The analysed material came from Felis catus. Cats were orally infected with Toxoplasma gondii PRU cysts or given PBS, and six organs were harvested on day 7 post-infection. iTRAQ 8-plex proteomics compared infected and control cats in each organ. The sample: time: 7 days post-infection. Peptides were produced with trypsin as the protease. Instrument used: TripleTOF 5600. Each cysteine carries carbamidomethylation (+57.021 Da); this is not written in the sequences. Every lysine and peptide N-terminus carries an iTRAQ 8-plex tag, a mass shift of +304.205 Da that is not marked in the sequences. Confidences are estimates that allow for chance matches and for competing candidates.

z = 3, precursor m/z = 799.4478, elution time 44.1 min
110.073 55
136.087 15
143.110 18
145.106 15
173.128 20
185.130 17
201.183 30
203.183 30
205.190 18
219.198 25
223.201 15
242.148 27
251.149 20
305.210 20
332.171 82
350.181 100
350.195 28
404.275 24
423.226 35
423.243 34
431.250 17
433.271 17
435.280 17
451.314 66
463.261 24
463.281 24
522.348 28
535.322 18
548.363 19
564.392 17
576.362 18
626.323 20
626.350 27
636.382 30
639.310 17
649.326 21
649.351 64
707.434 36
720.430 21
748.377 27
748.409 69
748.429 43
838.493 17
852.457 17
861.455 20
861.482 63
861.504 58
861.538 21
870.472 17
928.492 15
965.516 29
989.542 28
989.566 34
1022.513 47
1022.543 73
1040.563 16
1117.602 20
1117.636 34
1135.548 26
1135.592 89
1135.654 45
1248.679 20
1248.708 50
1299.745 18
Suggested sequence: QTDVLQQLSIQMANAK (secure)
Mods: only the fixed ones; Calculated monoisotopic mass: 2395.3355 Da; Error: -5.8 ppm; Bond coverage: 9 of 15; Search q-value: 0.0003; Source protein: AAA+ ATPase domain-containing protein (DYNC1H1, A0ABI7XU61); Residues: 1850-1865
Ions assigned: whole tag (305.210); b1 (433.271); y1 (451.314); y2 (522.348); b3 (649.351); y4 (707.434); b4 (748.409); b5 (861.504); b6 (989.566); b7 (1117.602); b9-H2O (1299.745)